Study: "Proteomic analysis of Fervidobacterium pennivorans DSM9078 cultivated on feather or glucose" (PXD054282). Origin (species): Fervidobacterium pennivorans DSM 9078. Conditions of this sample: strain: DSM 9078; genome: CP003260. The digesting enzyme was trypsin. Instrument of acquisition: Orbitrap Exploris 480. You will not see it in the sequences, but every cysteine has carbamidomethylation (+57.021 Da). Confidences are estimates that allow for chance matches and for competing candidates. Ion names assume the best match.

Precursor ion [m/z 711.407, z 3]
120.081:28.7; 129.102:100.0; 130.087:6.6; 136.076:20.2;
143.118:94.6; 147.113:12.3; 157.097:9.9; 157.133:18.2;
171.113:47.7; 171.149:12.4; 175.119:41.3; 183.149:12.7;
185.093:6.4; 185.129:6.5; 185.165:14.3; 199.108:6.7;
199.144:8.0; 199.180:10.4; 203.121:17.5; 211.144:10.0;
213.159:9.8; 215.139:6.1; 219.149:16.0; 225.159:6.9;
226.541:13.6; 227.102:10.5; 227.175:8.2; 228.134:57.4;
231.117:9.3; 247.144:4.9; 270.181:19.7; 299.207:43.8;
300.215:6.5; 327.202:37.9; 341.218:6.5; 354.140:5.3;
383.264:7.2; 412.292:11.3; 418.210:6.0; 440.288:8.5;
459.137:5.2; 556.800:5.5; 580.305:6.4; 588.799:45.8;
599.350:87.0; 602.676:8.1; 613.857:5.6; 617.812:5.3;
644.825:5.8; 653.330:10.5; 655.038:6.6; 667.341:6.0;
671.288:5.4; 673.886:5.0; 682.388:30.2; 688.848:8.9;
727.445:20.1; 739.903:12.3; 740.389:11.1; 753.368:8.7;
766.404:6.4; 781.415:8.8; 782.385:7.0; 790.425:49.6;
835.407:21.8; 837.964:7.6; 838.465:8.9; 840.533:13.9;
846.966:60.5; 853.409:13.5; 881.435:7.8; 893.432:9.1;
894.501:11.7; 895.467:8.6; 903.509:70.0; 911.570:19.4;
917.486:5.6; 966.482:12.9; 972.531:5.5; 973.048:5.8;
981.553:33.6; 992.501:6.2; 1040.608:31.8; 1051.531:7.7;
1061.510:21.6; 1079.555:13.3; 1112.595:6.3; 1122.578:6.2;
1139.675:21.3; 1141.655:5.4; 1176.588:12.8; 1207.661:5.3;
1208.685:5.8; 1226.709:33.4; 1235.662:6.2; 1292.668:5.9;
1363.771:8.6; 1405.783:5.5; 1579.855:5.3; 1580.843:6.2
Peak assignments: int GV-CO = 129.10; a2 = 143.12; y5 = 599.35; y16 2+ = 903.51; y15 2+ = 846.97; b3 = 228.13; y14 2+ = 790.43; b2 = 171.11; a4 = 299.21; y1 = 175.12; b4 = 327.20; y18 2+ = 981.55; y11 = 1226.71; y9 = 1040.61; y12 2+ = 682.39; y10 = 1139.68; y6 = 727.45; int IGV = 270.18; y8 = 911.57; int AL-CO = 157.13; int VI-CO = 185.17; y7 = 840.53; int PI-CO = 183.15; y13 2+ = 739.90; y16-H2O 2+ = 894.50; a5 = 412.29; int II-CO = 199.18; int PI = 211.14; int GV = 157.10; int VI = 213.16; y15-H2O 2+ M+1 = 838.47; y14-H2O 2+ = 781.42; y12 = 1363.77; b5 = 440.29; int II = 227.18; y15-H2O 2+ = 837.96; int IGVI = 383.26; int AL = 185.13; int IT = 215.14; y18-NH3 2+ = 973.05; y11 2+ = 613.86; int TDH = 354.14; y14 = 1579.86
Interpretation: GIGVIITDHSVEALKPIVDR
Chance of being right: 99%
Other contenders: none
Chemical formula: C95H162N26O29
Theoretical neutral mass: 2131.2001 Da
Matched intensity: 67%
Bonds covered: 15 of 19
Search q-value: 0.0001
From protein: Lipopolysaccharide export system ATP-binding protein LptB (Ferpe_0328, H9UAC6)
Residues: 197-216
Precursor neutral mass: 2131.199 Da
Residues whose order the peaks leave open: G1-I2, P16-D19